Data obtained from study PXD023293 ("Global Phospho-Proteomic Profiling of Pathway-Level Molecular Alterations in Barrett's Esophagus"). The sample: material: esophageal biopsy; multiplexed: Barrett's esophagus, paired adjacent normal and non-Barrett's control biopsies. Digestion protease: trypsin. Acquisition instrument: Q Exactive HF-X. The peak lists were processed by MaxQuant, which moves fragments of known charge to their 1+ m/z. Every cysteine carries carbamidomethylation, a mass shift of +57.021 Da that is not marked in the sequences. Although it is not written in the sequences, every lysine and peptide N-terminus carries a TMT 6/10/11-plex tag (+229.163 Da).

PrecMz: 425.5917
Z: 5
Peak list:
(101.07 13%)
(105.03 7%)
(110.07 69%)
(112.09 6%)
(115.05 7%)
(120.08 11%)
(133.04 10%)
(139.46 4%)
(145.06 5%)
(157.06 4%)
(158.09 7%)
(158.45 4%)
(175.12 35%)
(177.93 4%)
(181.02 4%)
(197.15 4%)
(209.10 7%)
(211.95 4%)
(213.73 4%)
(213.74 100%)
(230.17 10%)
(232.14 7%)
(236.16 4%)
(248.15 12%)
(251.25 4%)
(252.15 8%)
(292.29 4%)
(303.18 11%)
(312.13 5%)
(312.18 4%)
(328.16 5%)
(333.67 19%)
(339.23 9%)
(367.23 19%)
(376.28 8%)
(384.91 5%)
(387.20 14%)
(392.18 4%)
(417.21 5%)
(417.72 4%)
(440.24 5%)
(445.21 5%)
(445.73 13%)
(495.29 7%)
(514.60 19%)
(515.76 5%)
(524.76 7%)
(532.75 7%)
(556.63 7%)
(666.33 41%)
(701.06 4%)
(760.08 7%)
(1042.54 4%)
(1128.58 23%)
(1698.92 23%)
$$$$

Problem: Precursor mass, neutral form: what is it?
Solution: 2122.922 Da; that is (m/z − 1.00728) times 5.

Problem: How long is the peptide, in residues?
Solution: It contains 17 residues.

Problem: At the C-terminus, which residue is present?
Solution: Residue: arginine (R).

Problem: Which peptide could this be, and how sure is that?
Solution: HQCTCGSSSSHPEHAGR
Chance of being right: 0.99

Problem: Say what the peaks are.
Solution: 101.07 is immonium Q, 110.07 is immonium H, 112.09 is immonium R-17, 133.04 is immonium C(cam), 158.09 is y1-17, 175.12 is y1, 230.17 is tag ion, 232.14 is y2, 248.15 is b2(2+), 303.18 is y3, 312.13 is int(SSH), 328.16 is b3(2+), 333.67 is y6(2+), 339.23 is a1, 367.23 is b1, 440.24 is y4, 495.29 is b2, 532.75 is y10(2+), 666.33 is y6